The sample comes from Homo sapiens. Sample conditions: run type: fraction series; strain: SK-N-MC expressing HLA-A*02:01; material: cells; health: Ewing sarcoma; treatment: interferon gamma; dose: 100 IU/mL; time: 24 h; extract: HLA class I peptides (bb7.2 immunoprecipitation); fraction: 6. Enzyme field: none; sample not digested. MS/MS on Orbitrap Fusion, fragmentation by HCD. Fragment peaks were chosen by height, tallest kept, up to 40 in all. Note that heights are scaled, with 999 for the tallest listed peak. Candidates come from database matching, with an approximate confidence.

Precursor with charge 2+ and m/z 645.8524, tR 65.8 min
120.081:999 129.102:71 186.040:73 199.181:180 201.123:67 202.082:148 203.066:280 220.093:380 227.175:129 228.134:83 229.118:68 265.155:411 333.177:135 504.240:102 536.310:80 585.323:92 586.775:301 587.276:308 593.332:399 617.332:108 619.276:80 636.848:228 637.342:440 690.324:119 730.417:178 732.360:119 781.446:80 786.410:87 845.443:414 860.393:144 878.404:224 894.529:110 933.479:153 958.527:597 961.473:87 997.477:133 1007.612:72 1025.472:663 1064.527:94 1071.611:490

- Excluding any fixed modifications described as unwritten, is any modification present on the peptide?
  Yes, it bears oxidation on M3.

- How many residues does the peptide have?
  The peptide is 11 residues long.

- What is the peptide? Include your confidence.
  ILM[+15.9949]KDIDILNS
Conf.: very high

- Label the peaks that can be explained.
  {"199.181": "a2", "201.123": "int(DI-CO)", "202.082": "y2-H2O", "203.066": "y2-NH3", "220.093": "y2", "227.175": "b2", "228.134": "int(LN)", "229.118": "int(DI)", "333.177": "y3", "536.310": "b9++", "593.332": "b10++", "617.332": "b5", "636.848": "p-H2O++", "637.342": "p-NH3++", "730.417": "b6", "781.446": "b7-CH4SO", "845.443": "b7", "894.529": "b8-CH4SO", "958.527": "b8", "1007.612": "b9-CH4SO", "1064.527": "y9", "1071.611": "b9"}

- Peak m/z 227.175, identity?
  Peak at m/z 227.175, assigned b2: the first 2 residues (IL), charge 1+.

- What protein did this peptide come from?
  SWI/SNF-related matrix-associated actin-dependent regulator of chromatin subfamily A member 5 (SMARCA5, O60264), residues 427 to 437.

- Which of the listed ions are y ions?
  y2, y3 and y9.

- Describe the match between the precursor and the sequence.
  We calculate m/z 645.8523, so the error is +0.1 ppm.